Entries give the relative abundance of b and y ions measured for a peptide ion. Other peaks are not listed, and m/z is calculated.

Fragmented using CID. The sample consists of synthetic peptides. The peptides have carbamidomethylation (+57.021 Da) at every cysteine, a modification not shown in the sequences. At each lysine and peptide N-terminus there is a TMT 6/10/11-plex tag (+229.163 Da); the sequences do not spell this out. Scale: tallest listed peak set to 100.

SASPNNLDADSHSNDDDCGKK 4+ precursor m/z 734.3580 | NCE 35
ion 264.190: 1 [y3^3+]
ion 317.202: 4 [b1]
ion 367.270: 2 [y2^2+]
ion 376.276: 4 [y1]
ion 388.239: 6 [b2]
ion 395.781: 4 [y3^2+]
ion 475.271: 32 [b3]
ion 475.797: 100 [y4^2+]
ion 533.310: 57 [y5^2+]
ion 545.272: 29 [y10^3+]
ion 574.282: 59 [y11^3+]
ion 590.823: 35 [y6^2+]
ion 612.625: 10 [y12^3+]
ion 636.304: 67 [y13^3+]
ion 648.337: 11 [y7^2+]
ion 674.646: 18 [y14^3+]
ion 686.367: 18 [b5]
ion 705.358: 30 [y8^2+]
ion 712.341: 15 [y15^3+]
ion 719.842: 6 [b12^2+]
ion 748.874: 68 [y9^2+]
ion 750.355: 3 [y16^3+]
ion 763.358: 13 [b13^2+]
ion 788.369: 1 [y17^3+]
ion 790.555: 1 [y3]
ion 800.410: 25 [b6]
ion 817.404: 42 [y10^2+]
ion 820.379: 8 [b14^2+]
ion 849.731: 4 [y19^3+]
ion 853.719: 6 [b20^3+]
ion 860.920: 24 [y11^2+]
ion 873.410: 2 [y20^3+]
ion 877.893: 21 [b15^2+]
ion 913.494: 11 [b7]
ion 918.433: 37 [y12^2+]
ion 935.406: 26 [b16^2+]
ion 950.586: 5 [y4]
ion 953.952: 18 [y13^2+]
ion 992.920: 34 [b17^2+]
ion 1011.465: 60 [y14^2+]
ion 1028.521: 34 [b8]
ion 1065.613: 3 [y5]
ion 1068.007: 7 [y15^2+]
ion 1072.935: 2 [b18^2+]
ion 1099.558: 6 [b9]
ion 1101.446: 1 [b19^2+]
ion 1125.029: 2 [y16^2+]
ion 1180.640: 3 [y6]
ion 1182.050: 3 [y17^2+]
ion 1214.585: 28 [b10]
ion 1301.617: 12 [b11]

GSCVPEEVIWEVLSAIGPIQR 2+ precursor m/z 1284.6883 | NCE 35
ion 374.224: 5 [b2]
ion 513.314: 10 [y4]
ion 527.324: 3 [y10^2+]
ion 534.254: 63 [b3]
ion 570.336: 39 [y5]
ion 591.846: 2 [y11^2+]
ion 633.323: 79 [b4]
ion 683.420: 21 [y6]
ion 684.885: 8 [y12^2+]
ion 730.376: 3 [b5]
ion 741.427: 3 [y13^2+]
ion 754.457: 19 [y7]
ion 841.489: 42 [y8]
ion 859.418: 23 [b6]
ion 920.004: 5 [y16^2+]
ion 954.573: 40 [y9]
ion 968.531: 2 [y17^2+]
ion 988.461: 58 [b7]
ion 1053.641: 50 [y10]
ion 1087.529: 61 [b8]
ion 1098.080: 5 [y19^2+]
ion 1141.596: 2 [y20^2+]
ion 1182.684: 39 [y11]
ion 1200.613: 63 [b9]
ion 1368.763: 65 [y12]
ion 1386.693: 15 [b10]
ion 1481.848: 44 [y13]
ion 1515.735: 31 [b11]
ion 1580.916: 27 [y14]
ion 1614.803: 23 [b12]
ion 1709.958: 18 [y15]
ion 1727.888: 19 [b13]
ion 1814.920: 5 [b14]
ion 1839.001: 3 [y16]
ion 1885.957: 3 [b15]
ion 1936.054: 100 [y17]
ion 1999.041: 11 [b16]

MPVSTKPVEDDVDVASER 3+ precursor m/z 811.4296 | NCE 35
ion 361.211: 23 [b1]
ion 391.194: 1 [y3]
ion 445.714: 2 [y8^2+]
ion 458.263: 2 [b2]
ion 462.231: 4 [y4]
ion 551.838: 20 [b6^2+]
ion 557.332: 5 [b3]
ion 561.299: 47 [y5]
ion 600.365: 2 [b7^2+]
ion 617.283: 1 [y11^2+]
ion 644.364: 3 [b4]
ion 649.899: 8 [b8^2+]
ion 665.810: 1 [y12^2+]
ion 676.326: 4 [y6]
ion 714.420: 13 [b9^2+]
ion 745.412: 5 [b5]
ion 771.934: 27 [b10^2+]
ion 775.394: 27 [y7]
ion 829.447: 34 [b11^2+]
ion 844.439: 6 [y13^2+]
ion 878.981: 3 [b12^2+]
ion 890.421: 18 [y8]
ion 894.962: 5 [y14^2+]
ion 936.495: 77 [b13^2+]
ion 938.479: 11 [y15^2+]
ion 986.029: 5 [b14^2+]
ion 988.013: 4 [y16^2+]
ion 1005.448: 7 [y9]
ion 1021.548: 8 [b15^2+]
ion 1036.539: 100 [y17^2+]
ion 1065.064: 3 [b16^2+]
ion 1102.669: 14 [b6]
ion 1129.585: 17 [b17^2+]
ion 1134.491: 5 [y10]
ion 1298.791: 3 [b8]
ion 1330.612: 15 [y12]

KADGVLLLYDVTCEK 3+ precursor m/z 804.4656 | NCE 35
ion 376.276: 14 [y1]
ion 383.702: 2 [y4^2+]
ion 387.250: 20 [b3^2+]
ion 415.760: 4 [b4^2+]
ion 465.295: 12 [b5^2+]
ion 505.318: 20 [y2]
ion 521.837: 37 [b6^2+]
ion 572.281: 3 [y7^2+]
ion 578.379: 100 [b7^2+]
ion 587.428: 1 [b1]
ion 628.823: 2 [y8^2+]
ion 634.921: 74 [b8^2+]
ion 658.465: 2 [b2]
ion 665.349: 35 [y3]
ion 716.452: 30 [b9^2+]
ion 766.397: 63 [y4]
ion 773.492: 79 [b3]
ion 823.500: 48 [b11^2+]
ion 865.465: 37 [y5]
ion 874.024: 24 [b12^2+]
ion 929.582: 4 [b5]
ion 954.039: 12 [b13^2+]
ion 980.492: 31 [y6]
ion 1018.561: 12 [b14^2+]
ion 1042.666: 5 [b6]
ion 1143.555: 31 [y7]
ion 1155.750: 6 [b7]
ion 1256.639: 11 [y8]
ion 1268.834: 6 [b8]
ion 1369.724: 3 [y9]
ion 1431.898: 1 [b9]
ion 1546.925: 1 [b10]
ion 1638.897: 3 [y12]

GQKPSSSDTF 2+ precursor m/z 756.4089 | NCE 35
ion 415.250: 2 [b2]
ion 478.800: 3 [b5^2+]
ion 522.316: 3 [b6^2+]
ion 565.832: 4 [b7^2+]
ion 623.346: 100 [b8^2+]
ion 673.869: 11 [b9^2+]
ion 740.310: 4 [y7]
ion 772.508: 6 [b3]
ion 1097.568: 2 [y8]

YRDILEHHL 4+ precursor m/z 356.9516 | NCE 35
ion 132.102: 6 [y1]
ion 203.614: 5 [y3^2+]
ion 268.135: 1 [y4^2+]
ion 269.161: 10 [y2]
ion 275.171: 8 [b2^2+]
ion 324.677: 10 [y5^2+]
ion 332.684: 46 [b3^2+]
ion 381.219: 3 [y6^2+]
ion 386.215: 6 [b7^3+]
ion 389.226: 80 [b4^2+]
ion 393.234: 1 [b1]
ion 406.220: 16 [y3]
ion 431.902: 57 [b8^3+]
ion 438.732: 2 [y7^2+]
ion 445.768: 41 [b5^2+]
ion 510.290: 22 [b6^2+]
ion 516.783: 11 [y8^2+]
ion 535.262: 11 [y4]
ion 578.819: 100 [b7^2+]
ion 648.346: 1 [y5]

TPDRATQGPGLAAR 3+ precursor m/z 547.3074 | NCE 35
ion 175.119: 16 [y1]
ion 246.156: 2 [y2]
ion 292.679: 5 [y6^2+]
ion 317.193: 7 [y3]
ion 321.190: 1 [y7^2+]
ion 331.218: 34 [b1]
ion 350.203: 12 [b4^2+]
ion 385.722: 4 [b5^2+]
ion 428.271: 2 [b2]
ion 430.277: 5 [y4]
ion 436.245: 5 [b6^2+]
ion 471.262: 6 [y10^2+]
ion 487.299: 10 [y5]
ion 500.275: 11 [b7^2+]
ion 528.785: 10 [b8^2+]
ion 543.298: 1 [b3]
ion 549.312: 11 [y11^2+]
ion 577.312: 1 [b9^2+]
ion 584.352: 33 [y6]
ion 605.823: 40 [b10^2+]
ion 606.826: 7 [y12^2+]
ion 641.373: 49 [y7]
ion 655.352: 40 [y13^2+]
ion 662.365: 44 [b11^2+]
ion 697.883: 100 [b12^2+]
ion 699.399: 15 [b4]
ion 733.402: 84 [b13^2+]
ion 769.432: 12 [y8]
ion 770.436: 5 [b5]
ion 870.479: 9 [y9]
ion 871.484: 5 [b6]
ion 941.516: 12 [y10]

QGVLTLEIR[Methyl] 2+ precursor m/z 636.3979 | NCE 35
ion 189.135: 5 [y1]
ion 302.219: 62 [y2]
ion 358.229: 11 [b1]
ion 415.250: 6 [b2]
ion 431.261: 1 [y3]
ion 514.319: 15 [b3]
ion 544.345: 2 [y4]
ion 627.403: 23 [b4]
ion 645.393: 4 [y5]
ion 728.450: 12 [b5]
ion 758.477: 12 [y6]
ion 841.534: 12 [b6]
ion 857.545: 3 [y7]
ion 914.567: 24 [y8]
ion 970.577: 100 [b7]
ion 1083.661: 15 [b8]

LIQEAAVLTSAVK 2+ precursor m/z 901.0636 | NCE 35
ion 343.254: 32 [b1]
ion 376.276: 50 [y1]
ion 456.338: 36 [b2]
ion 473.810: 2 [y7^2+]
ion 475.344: 28 [y2]
ion 546.381: 22 [y3]
ion 584.397: 32 [b3]
ion 633.413: 42 [y4]
ion 713.440: 63 [b4]
ion 734.461: 67 [y5]
ion 784.477: 57 [b5]
ion 847.545: 98 [y6]
ion 855.514: 85 [b6]
ion 946.613: 45 [y7]
ion 954.582: 100 [b7]
ion 1017.651: 47 [y8]
ion 1067.666: 55 [b8]
ion 1088.688: 49 [y9]
ion 1168.714: 23 [b9]
ion 1217.730: 31 [y10]
ion 1255.746: 3 [b10]
ion 1326.783: 4 [b11]
ion 1345.789: 42 [y11]
ion 1425.851: 22 [b12]
ion 1458.873: 30 [y12]

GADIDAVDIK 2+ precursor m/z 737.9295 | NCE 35
ion 287.192: 3 [b1]
ion 358.229: 5 [b2]
ion 376.276: 23 [y1]
ion 473.256: 60 [b3]
ion 489.360: 100 [y2]
ion 586.340: 9 [b4]
ion 604.387: 17 [y3]
ion 701.367: 68 [b5]
ion 703.455: 8 [y4]
ion 772.404: 12 [b6]
ion 774.492: 48 [y5]
ion 871.472: 14 [b7]
ion 889.519: 12 [y6]
ion 986.499: 91 [b8]
ion 1002.603: 37 [y7]
ion 1099.583: 11 [b9]
ion 1117.630: 6 [y8]
ion 1188.667: 2 [y9]

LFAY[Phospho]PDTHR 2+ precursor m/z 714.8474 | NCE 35
ion 312.178: 4 [y2]
ion 343.254: 21 [b1]
ion 413.226: 83 [y3]
ion 490.323: 20 [b2]
ion 561.360: 11 [b3]
ion 625.305: 13 [y5]
ion 627.792: 5 [b8^2+]
ion 804.389: 23 [b4]
ion 868.335: 4 [y6]
ion 939.372: 13 [y7]
ion 1016.469: 100 [b6]
ion 1086.440: 23 [y8]
ion 1117.517: 1 [b7]
ion 1254.576: 10 [b8]

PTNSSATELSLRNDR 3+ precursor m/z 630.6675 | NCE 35
ion 290.146: 1 [y2]
ion 404.189: 3 [y3]
ion 428.271: 2 [b2]
ion 437.249: 20 [y7^2+]
ion 501.770: 3 [y8^2+]
ion 542.314: 2 [b3]
ion 552.294: 2 [y9^2+]
ion 587.812: 4 [y10^2+]
ion 673.374: 2 [y5]
ion 716.378: 6 [b5]
ion 743.907: 16 [b12^2+]
ion 782.390: 5 [y14^2+]
ion 787.415: 8 [b6]
ion 800.928: 6 [b13^2+]
ion 858.442: 100 [b14^2+]
ion 888.462: 2 [b7]
ion 1017.505: 10 [b8]
ion 1130.589: 1 [b9]

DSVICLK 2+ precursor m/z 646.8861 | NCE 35
ion 345.197: 59 [b1]
ion 376.276: 55 [y1]
ion 431.275: 2 [y5^2+]
ion 432.229: 42 [b2]
ion 474.791: 2 [y6^2+]
ion 489.360: 23 [y2]
ion 531.298: 100 [b3]
ion 649.390: 4 [y3]
ion 762.474: 82 [y4]
ion 804.412: 25 [b5]
ion 861.543: 28 [y5]
ion 917.496: 25 [b6]
ion 948.575: 64 [y6]